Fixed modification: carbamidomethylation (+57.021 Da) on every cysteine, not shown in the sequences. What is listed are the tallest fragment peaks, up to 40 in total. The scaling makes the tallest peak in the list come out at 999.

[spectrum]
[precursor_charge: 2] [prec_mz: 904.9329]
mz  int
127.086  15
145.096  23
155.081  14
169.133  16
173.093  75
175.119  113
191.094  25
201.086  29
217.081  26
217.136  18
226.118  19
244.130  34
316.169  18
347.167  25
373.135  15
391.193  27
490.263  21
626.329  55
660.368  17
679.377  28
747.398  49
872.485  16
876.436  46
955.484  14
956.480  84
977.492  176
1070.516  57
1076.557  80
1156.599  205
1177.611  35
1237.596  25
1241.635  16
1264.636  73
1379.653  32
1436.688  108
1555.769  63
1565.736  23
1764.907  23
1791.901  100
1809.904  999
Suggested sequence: TAAEGDSTVTESGIVTDR [confident, 99%]
Molecular formula: C72H121N21O33
Precursor error: +4.2 ppm
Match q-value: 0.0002
Organism: Streptomyces rimosus
Precursor neutral mass: 1807.851 Da
Order not shown by the fragments: T1-A2, G13-I14, T16-D17
Peak annotations:
  977.492 y9
  175.119 y1
  1436.688 y14
  1076.557 y10
  173.093 b2
  1264.636 y12
  747.398 y7
  876.436 y8
  1177.611 y11
  244.130 b3
  1379.653 y13
  391.193 y3
  145.096 a2
  1565.736 y15
  490.263 y4
  226.118 b3-H2O
  660.368 y6
  373.135 int AEGD
  155.081 b2-H2O

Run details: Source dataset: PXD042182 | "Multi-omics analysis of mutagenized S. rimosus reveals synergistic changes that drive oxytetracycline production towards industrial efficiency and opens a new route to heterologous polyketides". The sample originates from Streptomyces rimosus subsp. rimosus. Recorded for this sample: material: cells. enzyme=trypsin. Run on Q Exactive HF. Note that fragments of known charge are reported as if singly charged.